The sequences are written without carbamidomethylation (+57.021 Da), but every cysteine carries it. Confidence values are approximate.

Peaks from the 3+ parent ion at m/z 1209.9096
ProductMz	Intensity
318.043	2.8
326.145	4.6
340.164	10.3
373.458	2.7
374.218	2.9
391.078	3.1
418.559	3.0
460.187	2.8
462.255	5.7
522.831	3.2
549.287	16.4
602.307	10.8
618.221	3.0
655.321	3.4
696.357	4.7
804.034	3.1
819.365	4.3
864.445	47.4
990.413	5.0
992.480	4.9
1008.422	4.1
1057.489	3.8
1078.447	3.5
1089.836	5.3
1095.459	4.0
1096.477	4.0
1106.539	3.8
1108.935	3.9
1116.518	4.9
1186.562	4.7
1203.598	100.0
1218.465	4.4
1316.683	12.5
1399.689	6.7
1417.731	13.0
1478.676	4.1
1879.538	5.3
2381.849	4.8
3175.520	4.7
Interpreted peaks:
462.255,y4
549.287,y5
696.357,y6
864.445,y8
1106.539,y10
1203.598,y11
602.307,y11^2+
1316.683,y12
1417.731,y13
1008.422,b9
1095.459,b10
1186.562,y11-NH3
990.413,b9-H2O
340.164,PNQ internal
655.321,PNQPAF internal
Call: TSQNDAYLN(deam)SPSLNFVTDNQTLPNQPAFSSIDK (confidence 0.45); or TSQN(deam)DAYLNSPSLNFVTDNQTLPNQPAFSSIDK (confidence 0.25); or TSQ(deam)NDAYLNSPSLNFVTDNQTLPNQPAFSSIDK (confidence 0.15)
Localization is not certain.
Precursor neutral mass: 3626.707 Da

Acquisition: Taxon: Homo sapiens. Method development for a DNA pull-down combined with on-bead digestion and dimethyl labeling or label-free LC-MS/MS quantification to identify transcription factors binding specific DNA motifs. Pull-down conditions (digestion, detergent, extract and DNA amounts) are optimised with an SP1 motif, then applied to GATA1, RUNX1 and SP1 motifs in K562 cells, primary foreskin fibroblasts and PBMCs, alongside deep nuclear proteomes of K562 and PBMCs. Conditions of this sample: method: label-free. The protease here was trypsin. These are HCD spectra.